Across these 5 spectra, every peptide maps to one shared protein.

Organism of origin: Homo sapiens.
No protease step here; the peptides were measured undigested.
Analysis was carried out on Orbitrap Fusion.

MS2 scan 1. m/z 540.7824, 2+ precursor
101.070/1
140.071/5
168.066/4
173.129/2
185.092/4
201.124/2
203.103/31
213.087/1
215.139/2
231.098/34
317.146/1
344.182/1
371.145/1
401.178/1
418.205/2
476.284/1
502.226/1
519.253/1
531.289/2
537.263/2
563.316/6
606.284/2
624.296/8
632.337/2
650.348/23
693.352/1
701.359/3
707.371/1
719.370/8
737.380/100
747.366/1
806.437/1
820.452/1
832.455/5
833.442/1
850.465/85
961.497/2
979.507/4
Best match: TEISSSRTSI - 0.99
Annotation: 201.12 = y2-H2O; 203.10 = a2; 213.09 = b2-H2O; 231.10 = b2; 344.18 = b3; 418.21 = int(SSSR); 476.28 = y4; 563.32 = y5; 632.34 = y6-H2O; 650.35 = y6; 719.37 = y7-H2O; 737.38 = y7; 832.46 = y8-H2O; 833.44 = y8-NH3; 850.47 = y8; 961.50 = y9-H2O; 979.51 = y9

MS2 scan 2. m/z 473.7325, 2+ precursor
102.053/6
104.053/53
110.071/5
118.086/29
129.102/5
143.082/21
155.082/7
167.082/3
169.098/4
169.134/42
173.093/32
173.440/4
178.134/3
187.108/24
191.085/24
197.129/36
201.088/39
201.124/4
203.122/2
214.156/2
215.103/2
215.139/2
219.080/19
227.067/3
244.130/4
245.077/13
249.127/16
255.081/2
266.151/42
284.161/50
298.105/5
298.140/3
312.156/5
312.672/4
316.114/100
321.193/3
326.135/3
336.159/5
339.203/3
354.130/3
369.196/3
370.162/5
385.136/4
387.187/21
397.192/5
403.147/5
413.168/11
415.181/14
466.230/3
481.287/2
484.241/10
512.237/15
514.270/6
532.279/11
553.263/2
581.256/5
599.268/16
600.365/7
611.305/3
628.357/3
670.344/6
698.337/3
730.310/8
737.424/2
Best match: AEDVPVSMV - 0.99
Annotation: 104.05 = immonium M; 118.09 = y1; 169.10 = int(VS-H2O); 169.13 = int(VP-CO); 173.09 = a2; 187.11 = int(VS); 191.09 = int(SM-CO); 197.13 = int(VP); 201.09 = b2; 215.10 = int(DV); 219.08 = int(SM); 227.07 = int(ED-H2O); 245.08 = int(ED); 249.13 = y2; 266.15 = int(PVS-H2O); 284.16 = int(PVS); 298.11 = b3-H2O; 312.16 = int(DVP); 316.11 = b3; 336.16 = y3; 387.19 = a4; 415.18 = b4; 484.24 = a5; 512.24 = b5; 514.27 = y5-H2O; 532.28 = y5; 611.31 = b6; 670.34 = a7; 698.34 = b7

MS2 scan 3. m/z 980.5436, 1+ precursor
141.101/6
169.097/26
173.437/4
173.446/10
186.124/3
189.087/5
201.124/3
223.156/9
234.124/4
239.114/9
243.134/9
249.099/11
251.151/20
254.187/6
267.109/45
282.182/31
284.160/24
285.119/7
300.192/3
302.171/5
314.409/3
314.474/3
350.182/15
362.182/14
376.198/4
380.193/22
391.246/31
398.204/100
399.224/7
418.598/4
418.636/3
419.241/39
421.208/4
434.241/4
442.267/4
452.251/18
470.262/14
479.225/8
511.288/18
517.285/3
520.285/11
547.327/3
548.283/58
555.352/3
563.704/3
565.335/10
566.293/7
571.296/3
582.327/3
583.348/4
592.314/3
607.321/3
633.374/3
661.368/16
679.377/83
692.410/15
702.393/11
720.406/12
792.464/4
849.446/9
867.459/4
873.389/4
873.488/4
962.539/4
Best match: STIPALHEI - 0.99
Annotation: 189.09 = b2; 243.13 = y2-H2O; 282.18 = int(IPA); 302.17 = b3; 380.19 = y3-H2O; 398.20 = y3; 399.22 = b4; 419.24 = int(PALH); 442.27 = a5; 452.25 = b5-H2O; 470.26 = b5; 511.29 = y4; 548.28 = int(PALHE); 555.35 = a6; 565.34 = b6-H2O; 582.33 = y5; 583.35 = b6; 661.37 = y6-H2O; 679.38 = y6; 692.41 = a7; 702.39 = b7-H2O; 720.41 = b7; 792.46 = y7; 849.45 = b8; 962.54 = prec-H2O

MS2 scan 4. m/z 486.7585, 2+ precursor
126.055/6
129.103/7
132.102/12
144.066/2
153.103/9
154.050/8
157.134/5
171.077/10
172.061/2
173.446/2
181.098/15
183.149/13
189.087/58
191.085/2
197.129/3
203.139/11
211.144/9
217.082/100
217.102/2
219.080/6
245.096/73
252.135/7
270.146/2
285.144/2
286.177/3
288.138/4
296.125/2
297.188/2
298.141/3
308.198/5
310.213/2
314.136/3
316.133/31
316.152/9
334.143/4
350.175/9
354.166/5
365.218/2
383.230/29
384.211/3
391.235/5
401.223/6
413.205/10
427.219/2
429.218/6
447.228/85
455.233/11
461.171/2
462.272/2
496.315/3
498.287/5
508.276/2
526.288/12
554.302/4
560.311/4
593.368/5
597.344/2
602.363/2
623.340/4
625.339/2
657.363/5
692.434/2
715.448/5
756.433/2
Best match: SEVPLPM[+15.9949]AI - 0.99
Annotation: 132.10 = y1; 183.15 = int(PL-CO); 189.09 = a2; 191.09 = int(M[+15.9949]A-CO); 197.13 = int(VP); 203.14 = y2; 211.14 = int(PL); 217.08 = b2; 217.10 = int(PM[+15.9949]-CO); 219.08 = int(M[+15.9949]A); 245.10 = int(PM[+15.9949]); 286.18 = y3-CH4SO; 298.14 = b3-H2O; 308.20 = int(PLP); 310.21 = int(VPL); 316.13 = int(PM[+15.9949]A); 316.15 = b3; 350.18 = y3; 383.23 = y4-CH4SO; 413.21 = b4; 429.22 = y4-H2O; 447.23 = y4; 455.23 = int(PLPM[+15.9949]); 496.32 = y5-CH4SO; 508.28 = b5-H2O; 526.29 = b5; 560.31 = y5; 593.37 = y6-CH4SO; 623.34 = b6; 657.36 = y6; 692.43 = y7-CH4SO; 756.43 = y7

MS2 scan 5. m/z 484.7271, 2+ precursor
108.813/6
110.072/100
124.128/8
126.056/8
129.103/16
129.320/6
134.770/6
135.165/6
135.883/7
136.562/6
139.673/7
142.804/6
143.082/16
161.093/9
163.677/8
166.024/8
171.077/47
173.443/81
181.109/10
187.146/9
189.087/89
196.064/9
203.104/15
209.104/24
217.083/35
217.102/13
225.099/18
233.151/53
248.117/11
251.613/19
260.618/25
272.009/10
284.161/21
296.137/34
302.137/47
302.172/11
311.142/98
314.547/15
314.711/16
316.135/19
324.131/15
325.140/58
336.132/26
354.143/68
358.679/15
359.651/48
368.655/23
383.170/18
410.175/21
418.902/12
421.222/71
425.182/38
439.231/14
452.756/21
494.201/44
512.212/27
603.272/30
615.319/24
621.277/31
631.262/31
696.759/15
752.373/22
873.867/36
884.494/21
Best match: SEHASHSTI - 0.99
Annotation: 110.07 = immonium H; 181.11 = int(HA-CO); 189.09 = a2; 209.10 = int(HA); 217.08 = b2; 225.10 = int(SH); 233.15 = y2; 296.14 = int(HAS); 302.17 = y3-H2O; 316.14 = b6-H2O++; 325.14 = b6++; 336.13 = b3-H2O; 354.14 = b3; 359.65 = b7-H2O++; 368.66 = b7++; 383.17 = int(ASHS); 410.18 = b8-H2O++; 425.18 = b4; 439.23 = y4-H2O; 494.20 = b5-H2O; 512.21 = b5; 615.32 = y6; 631.26 = b6-H2O; 752.37 = y7

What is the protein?
Mucin-16 (MUC16, Q8WXI7).